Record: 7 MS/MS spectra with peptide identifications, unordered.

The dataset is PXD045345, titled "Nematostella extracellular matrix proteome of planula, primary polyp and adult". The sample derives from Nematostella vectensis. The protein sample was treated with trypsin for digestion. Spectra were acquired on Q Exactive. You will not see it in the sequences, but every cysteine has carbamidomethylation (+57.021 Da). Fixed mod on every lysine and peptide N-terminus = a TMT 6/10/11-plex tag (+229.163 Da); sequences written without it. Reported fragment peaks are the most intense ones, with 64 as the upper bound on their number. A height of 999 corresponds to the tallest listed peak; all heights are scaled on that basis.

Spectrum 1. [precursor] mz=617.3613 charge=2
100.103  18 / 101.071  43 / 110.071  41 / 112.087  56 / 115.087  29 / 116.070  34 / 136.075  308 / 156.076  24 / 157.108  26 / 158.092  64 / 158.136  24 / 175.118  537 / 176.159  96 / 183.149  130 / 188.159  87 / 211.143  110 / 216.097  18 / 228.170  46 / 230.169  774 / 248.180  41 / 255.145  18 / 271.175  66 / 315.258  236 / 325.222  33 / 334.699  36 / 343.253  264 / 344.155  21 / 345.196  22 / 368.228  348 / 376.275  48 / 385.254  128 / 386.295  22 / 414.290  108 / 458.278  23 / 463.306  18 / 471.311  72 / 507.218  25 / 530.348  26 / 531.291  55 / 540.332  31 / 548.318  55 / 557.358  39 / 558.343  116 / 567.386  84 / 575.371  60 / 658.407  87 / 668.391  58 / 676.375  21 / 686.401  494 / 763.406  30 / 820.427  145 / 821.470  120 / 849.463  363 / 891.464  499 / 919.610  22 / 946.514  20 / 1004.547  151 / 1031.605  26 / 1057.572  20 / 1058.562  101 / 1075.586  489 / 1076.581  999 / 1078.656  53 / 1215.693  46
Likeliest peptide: IAGSQYPLR
Reliability: almost certain, 99%
Lower-ranked matches: -
Formula: C53[13C]4H93N14[15N]O15
Precursor error: +0.0 ppm
Assigned peaks:
175.118  y1+
385.254  y3+
548.318  y4+
676.375  y5+
763.406  y6+
820.427  y7+
891.464  y8+
343.253  b1+
414.290  b2+
471.311  b3+
558.343  b4+
686.401  b5+
849.463  b6+
946.514  b7+
157.108  y1-H2O+
158.092  y1-NH3+
271.175  y2-NH3+
368.228  y3-NH3+
531.291  y4-NH3+
540.332  b4-H2O+
668.391  b5-H2O+
315.258  a1+
386.295  a2+
530.348  a4+
658.407  a5+
821.470  a6+
183.149  internal-PL-CO
211.143  internal-PL
216.097  internal-SQ
344.155  internal-AGSQ
101.071  Imm-Q
112.087  Imm-R-NH3
136.075  Imm-Y
230.169  intact tag

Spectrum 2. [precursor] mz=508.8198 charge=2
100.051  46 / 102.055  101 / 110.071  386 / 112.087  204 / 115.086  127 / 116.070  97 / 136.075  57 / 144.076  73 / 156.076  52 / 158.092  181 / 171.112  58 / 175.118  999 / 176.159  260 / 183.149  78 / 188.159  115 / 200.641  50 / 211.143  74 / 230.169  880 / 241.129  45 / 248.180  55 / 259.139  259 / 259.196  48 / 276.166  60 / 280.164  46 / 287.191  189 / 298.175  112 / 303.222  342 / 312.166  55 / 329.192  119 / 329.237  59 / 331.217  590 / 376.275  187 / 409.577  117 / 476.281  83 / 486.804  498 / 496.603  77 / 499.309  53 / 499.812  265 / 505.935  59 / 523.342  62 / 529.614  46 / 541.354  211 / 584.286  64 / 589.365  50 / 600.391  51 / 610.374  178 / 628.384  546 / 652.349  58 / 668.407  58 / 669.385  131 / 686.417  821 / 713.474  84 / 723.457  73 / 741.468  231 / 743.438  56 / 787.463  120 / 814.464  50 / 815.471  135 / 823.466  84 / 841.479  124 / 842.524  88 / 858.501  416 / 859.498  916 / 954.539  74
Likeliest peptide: TPLSLTR
Reliability: almost certain, 99%
Lower-ranked matches: -
Formula: C42[13C]4H82N11[15N]O13
Precursor error: +2.1 ppm
Assigned peaks:
175.118  y1+
276.166  y2+
476.281  y4+
589.365  y5+
686.417  y6+
331.217  b1+
541.354  b3+
628.384  b4+
741.468  b5+
158.092  y1-NH3+
259.139  y2-NH3+
668.407  y6-H2O+
669.385  y6-NH3+
523.342  b3-H2O+
610.374  b4-H2O+
723.457  b5-H2O+
303.222  a1+
600.391  a4+
713.474  a5+
499.812  prec-H2O++
183.149  internal-PL-CO
211.143  internal-PL
280.164  internal-PLS-H2O
298.175  internal-PLS
112.087  Imm-R-NH3
230.169  intact tag

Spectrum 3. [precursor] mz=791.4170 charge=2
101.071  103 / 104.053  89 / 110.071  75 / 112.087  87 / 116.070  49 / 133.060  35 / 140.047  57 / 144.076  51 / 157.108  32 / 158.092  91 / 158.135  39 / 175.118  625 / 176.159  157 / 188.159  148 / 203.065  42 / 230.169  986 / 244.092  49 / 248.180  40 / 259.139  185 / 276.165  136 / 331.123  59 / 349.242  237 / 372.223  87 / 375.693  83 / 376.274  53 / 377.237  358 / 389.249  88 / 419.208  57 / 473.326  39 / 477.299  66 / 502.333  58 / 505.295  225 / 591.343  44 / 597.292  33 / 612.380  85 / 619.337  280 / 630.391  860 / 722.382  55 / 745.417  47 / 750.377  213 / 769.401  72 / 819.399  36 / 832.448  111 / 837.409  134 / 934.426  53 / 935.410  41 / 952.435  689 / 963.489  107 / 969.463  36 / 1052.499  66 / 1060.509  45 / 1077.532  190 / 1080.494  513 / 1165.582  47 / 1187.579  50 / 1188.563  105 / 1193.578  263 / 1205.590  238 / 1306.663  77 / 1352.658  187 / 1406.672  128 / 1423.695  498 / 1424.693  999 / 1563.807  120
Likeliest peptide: FQNMSDQIITR
Reliability: almost certain, 99%
Lower-ranked matches: -
Formula: C65[13C]4H113N18[15N]O21S
Precursor error: +0.7 ppm
Assigned peaks:
175.118  y1+
276.165  y2+
389.249  y3+
502.333  y4+
630.391  y5+
745.417  y6+
832.448  y7+
963.489  y8+
1077.532  y9+
1205.590  y10+
377.237  b1+
505.295  b2+
619.337  b3+
750.377  b4+
837.409  b5+
952.435  b6+
1080.494  b7+
1193.578  b8+
1306.663  b9+
157.108  y1-H2O+
158.092  y1-NH3+
259.139  y2-NH3+
372.223  y3-NH3+
612.380  y5-H2O+
1060.509  y9-NH3+
1187.579  y10-H2O+
1188.563  y10-NH3+
819.399  b5-H2O+
934.426  b6-H2O+
935.410  b6-NH3+
349.242  a1+
477.299  a2+
591.343  a3+
722.382  a4+
1052.499  a7+
1165.582  a8+
203.065  internal-SD
244.092  internal-DQ
331.123  internal-SDQ
101.071  Imm-Q
104.053  Imm-M
112.087  Imm-R-NH3
230.169  intact tag

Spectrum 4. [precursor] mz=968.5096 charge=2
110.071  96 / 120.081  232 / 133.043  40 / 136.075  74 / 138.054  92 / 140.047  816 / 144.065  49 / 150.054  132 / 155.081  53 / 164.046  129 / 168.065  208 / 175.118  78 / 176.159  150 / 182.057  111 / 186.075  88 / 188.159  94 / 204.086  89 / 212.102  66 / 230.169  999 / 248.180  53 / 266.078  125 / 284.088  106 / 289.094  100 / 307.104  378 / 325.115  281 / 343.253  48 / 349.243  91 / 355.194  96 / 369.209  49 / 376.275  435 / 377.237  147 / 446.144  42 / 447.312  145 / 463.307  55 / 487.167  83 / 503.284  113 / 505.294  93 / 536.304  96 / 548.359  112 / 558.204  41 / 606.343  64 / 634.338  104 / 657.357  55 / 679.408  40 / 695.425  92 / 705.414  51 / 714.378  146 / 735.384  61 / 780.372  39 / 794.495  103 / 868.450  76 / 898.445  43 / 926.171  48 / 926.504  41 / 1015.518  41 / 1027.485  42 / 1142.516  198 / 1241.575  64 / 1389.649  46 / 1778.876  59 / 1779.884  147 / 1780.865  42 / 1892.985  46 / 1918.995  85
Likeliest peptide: FQETYEDVFTAK
Reliability: almost certain, 99%
Lower-ranked matches: -
Formula: C84[13C]8H136N16[15N]2O27
Precursor error: +0.8 ppm
Assigned peaks:
376.275  y1+
447.312  y2+
548.359  y3+
695.425  y4+
794.495  y5+
377.237  b1+
505.294  b2+
634.338  b3+
735.384  b4+
898.445  b5+
1027.485  b6+
1142.516  b7+
1241.575  b8+
349.243  a1+
606.343  a3+
120.081  Imm-F
136.075  Imm-Y
230.169  intact tag

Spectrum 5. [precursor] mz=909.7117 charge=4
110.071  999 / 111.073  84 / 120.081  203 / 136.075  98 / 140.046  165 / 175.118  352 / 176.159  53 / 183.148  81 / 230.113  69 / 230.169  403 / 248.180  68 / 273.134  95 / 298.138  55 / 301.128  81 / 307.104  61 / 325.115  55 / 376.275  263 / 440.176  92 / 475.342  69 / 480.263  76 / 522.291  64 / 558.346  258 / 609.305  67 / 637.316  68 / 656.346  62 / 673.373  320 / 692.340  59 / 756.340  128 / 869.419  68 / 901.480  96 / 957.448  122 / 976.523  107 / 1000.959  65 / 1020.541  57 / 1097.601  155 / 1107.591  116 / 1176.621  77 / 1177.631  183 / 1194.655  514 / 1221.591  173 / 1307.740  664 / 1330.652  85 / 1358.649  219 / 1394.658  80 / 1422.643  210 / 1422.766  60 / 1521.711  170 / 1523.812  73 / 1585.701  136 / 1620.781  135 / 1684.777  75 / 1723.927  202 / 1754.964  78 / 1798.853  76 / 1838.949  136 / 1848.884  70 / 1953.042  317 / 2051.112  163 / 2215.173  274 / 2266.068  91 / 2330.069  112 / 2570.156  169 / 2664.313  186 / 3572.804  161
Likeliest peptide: SYEM[Oxidation]LSNSGAHYVIDSITDLPPVIDDINRR
Reliability: almost certain, 99%
Lower-ranked matches: -
Formula: C155[13C]4H252N41[15N]O53S
Precursor error: +1.0 ppm
Assigned peaks:
175.118  y1+
558.346  y4+
673.373  y5+
901.480  y7+
1097.601  y9+
1194.655  y10+
1307.740  y11+
1422.766  y12+
1523.812  y13+
1723.927  y15+
1838.949  y16+
976.523  y17++
2051.112  y18+
1107.591  y19++
480.263  b2+
609.305  b3+
756.340  b4+
869.419  b5+
1422.643  b11+
1585.701  b12+
1684.777  b13+
1221.591  b20++
656.346  y5-NH3+
1177.631  y10-NH3+
692.340  b4-CH4SO+
1358.649  b11-CH4SO+
1521.711  b12-CH4SO+
1620.781  b13-CH4SO+
1848.884  b15-CH4SO+
1394.658  a11+
273.134  internal-HY-CO
301.128  internal-HY
522.291  internal-PPVID
637.316  internal-PPVIDD
110.071  Imm-H
136.075  Imm-Y
230.169  intact tag
111.073  Imm-H isotope

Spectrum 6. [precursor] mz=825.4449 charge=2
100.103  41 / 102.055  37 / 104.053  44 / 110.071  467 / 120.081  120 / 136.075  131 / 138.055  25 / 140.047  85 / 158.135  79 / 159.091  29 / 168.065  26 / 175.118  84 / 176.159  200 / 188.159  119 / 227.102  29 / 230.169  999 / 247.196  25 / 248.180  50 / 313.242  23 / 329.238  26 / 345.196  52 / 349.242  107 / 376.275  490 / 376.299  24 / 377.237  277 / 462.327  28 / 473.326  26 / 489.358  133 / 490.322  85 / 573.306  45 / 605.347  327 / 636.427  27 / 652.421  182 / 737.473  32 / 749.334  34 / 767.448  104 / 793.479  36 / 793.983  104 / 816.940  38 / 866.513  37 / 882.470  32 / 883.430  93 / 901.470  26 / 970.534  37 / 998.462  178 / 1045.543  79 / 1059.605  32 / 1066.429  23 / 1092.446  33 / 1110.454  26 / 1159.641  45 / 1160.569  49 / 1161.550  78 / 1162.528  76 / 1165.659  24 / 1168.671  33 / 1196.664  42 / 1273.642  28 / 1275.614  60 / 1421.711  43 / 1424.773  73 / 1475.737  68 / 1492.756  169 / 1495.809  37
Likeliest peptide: FLDYDDYLK
Reliability: almost certain, 99%
Lower-ranked matches: -
Formula: C73[13C]8H118N12[15N]2O22
Precursor error: -0.1 ppm
Assigned peaks:
376.275  y1+
489.358  y2+
652.421  y3+
767.448  y4+
882.470  y5+
1045.543  y6+
1160.569  y7+
1273.642  y8+
377.237  b1+
490.322  b2+
605.347  b3+
883.430  b5+
998.462  b6+
349.242  a1+
462.327  a2+
120.081  Imm-F
136.075  Imm-Y
230.169  intact tag

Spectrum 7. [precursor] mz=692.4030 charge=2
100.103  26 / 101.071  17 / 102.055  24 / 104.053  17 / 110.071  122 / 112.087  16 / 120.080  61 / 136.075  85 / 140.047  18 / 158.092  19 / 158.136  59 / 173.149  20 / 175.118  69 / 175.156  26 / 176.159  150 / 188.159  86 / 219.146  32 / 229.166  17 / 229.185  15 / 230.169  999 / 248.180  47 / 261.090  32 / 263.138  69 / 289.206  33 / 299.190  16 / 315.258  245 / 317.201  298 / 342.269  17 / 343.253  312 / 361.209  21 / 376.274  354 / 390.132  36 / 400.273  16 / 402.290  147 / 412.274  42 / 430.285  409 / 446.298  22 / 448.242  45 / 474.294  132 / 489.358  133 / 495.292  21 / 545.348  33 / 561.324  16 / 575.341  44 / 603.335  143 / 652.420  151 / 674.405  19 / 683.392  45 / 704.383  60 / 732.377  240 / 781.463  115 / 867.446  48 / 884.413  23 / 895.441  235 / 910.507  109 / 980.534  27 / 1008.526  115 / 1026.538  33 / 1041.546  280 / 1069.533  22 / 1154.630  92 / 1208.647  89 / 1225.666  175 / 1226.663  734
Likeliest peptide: IMEEYLK
Reliability: almost certain, 99%
Lower-ranked matches: -
Formula: C58[13C]8H108N10[15N]2O17S
Precursor error: +2.1 ppm
Assigned peaks:
376.274  y1+
489.358  y2+
652.420  y3+
781.463  y4+
910.507  y5+
1041.546  y6+
343.253  b1+
474.294  b2+
603.335  b3+
732.377  b4+
895.441  b5+
1008.526  b6+
315.258  a1+
446.298  a2+
575.341  a3+
704.383  a4+
867.446  a5+
980.534  a6+
683.392  prec-H2O++
390.132  internal-MEE
102.055  Imm-E
104.053  Imm-M
136.075  Imm-Y
230.169  intact tag